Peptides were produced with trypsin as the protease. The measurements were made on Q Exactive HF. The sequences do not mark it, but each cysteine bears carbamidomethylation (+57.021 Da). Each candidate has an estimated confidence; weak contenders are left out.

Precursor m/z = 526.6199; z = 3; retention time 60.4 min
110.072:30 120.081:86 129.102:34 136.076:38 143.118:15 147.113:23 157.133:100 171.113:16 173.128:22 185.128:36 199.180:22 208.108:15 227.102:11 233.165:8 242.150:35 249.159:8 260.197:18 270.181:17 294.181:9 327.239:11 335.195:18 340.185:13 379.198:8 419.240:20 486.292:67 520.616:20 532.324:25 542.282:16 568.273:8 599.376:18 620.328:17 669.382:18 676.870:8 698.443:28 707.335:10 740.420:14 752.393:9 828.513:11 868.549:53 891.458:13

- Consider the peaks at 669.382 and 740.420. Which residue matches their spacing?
  For a gap of 71.038, the match is alanine (A), with residue mass 71.037.

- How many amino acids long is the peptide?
  The peptide is 14 residues long.

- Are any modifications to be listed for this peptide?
  None to report.

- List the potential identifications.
  QPLGVDDLAHIFPR - secure

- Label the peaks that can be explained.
  120.081 F immonium, 110.072 H immonium, 532.324 y4, 419.240 y3, 520.616 prec-H2O³⁺, 669.382 y5, 335.195 y5²⁺, 270.181 int(LGV), 620.328 y11²⁺, 542.282 y9²⁺, 208.108 b2-H2O, 740.420 y6, 891.458 b9-H2O, 707.335 b7-H2O, 379.198 b4-NH3, 676.870 y12²⁺

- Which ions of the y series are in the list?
  y3, y4, y5, y6, y9, y11 and y12.

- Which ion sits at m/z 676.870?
  m/z 676.870 corresponds to y12²⁺, i.e. the last 12 residues (LGVDDLAHIFPR), charge 2+.

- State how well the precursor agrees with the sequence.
  The error is +1.1 ppm, given a calculated m/z of 526.6193.